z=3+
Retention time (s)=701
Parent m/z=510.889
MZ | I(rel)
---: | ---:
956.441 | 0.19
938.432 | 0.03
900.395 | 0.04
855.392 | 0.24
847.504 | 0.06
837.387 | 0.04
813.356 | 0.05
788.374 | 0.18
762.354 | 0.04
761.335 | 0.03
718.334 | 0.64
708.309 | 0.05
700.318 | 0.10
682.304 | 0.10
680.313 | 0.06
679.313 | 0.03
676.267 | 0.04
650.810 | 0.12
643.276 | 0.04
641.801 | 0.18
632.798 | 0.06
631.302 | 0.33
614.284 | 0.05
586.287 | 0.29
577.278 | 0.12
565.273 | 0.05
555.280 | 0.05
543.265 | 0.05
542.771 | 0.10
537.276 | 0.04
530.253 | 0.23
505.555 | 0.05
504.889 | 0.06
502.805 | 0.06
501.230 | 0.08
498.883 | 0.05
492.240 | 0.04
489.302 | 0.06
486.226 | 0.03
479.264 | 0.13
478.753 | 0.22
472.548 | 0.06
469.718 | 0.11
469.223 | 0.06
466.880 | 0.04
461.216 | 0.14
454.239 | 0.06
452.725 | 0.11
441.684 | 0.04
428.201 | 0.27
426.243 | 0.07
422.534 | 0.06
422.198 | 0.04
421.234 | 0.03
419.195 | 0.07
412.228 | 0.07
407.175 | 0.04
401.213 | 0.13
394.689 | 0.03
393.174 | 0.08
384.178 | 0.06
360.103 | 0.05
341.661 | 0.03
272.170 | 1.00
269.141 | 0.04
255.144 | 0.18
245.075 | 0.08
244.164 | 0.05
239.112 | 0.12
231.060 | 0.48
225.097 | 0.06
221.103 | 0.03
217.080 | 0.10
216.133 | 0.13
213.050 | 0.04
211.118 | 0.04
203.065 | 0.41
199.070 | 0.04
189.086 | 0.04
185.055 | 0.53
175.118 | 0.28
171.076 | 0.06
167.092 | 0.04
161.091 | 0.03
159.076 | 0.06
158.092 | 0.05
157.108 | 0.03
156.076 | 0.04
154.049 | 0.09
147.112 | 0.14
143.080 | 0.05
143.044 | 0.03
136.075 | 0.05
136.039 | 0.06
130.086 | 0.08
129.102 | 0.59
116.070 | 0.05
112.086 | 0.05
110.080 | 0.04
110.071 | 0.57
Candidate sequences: {"DDESKTHSTEEPR": "99%"}
Calculated mass: 1529.6594 Da
Intensity explained: 62%
Cleavages seen: 12 of 12
Observed mass: 1529.645 Da
Fragment matches:
ion	m/z
immonium H	110.071
immonium R-NH3	112.086
y1-H2O	157.108
y1-NH3	158.092
internal-ST-CO	161.091
internal-ST-H2O	171.076
y1	175.118
internal-ST	189.086
internal-ES-H2O	199.070
a2	203.065
internal-TH-CO	211.118
b2-H2O	213.050
internal-SK	216.133
internal-ES	217.080
internal-TH-H2O	221.103
internal-HS	225.097
b2	231.060
internal-TH	239.112
internal-DE	245.075
y2-NH3	255.144
y2	272.170
b3	360.103
y3	401.213
b7++	407.175
y7-H2O++	419.195
y7++	428.201
b8-H2O++	441.684
internal-SKTH	454.239
y8-H2O++	469.718
y12+++	472.548
p-H2O+++	504.889
y4	530.253
y9++	542.771
y10-H2O++	577.278
y10++	586.287
y5	631.302
y11-H2O++	641.801
y11++	650.810
y6-H2O	700.318
y6	718.334
y7-H2O	837.387
y7	855.392
y8-H2O	938.432
y8	956.441

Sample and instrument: Enzymatic digestion was performed using trypsin. How were the spectra acquired? On Orbitrap Exploris 480, using HCD.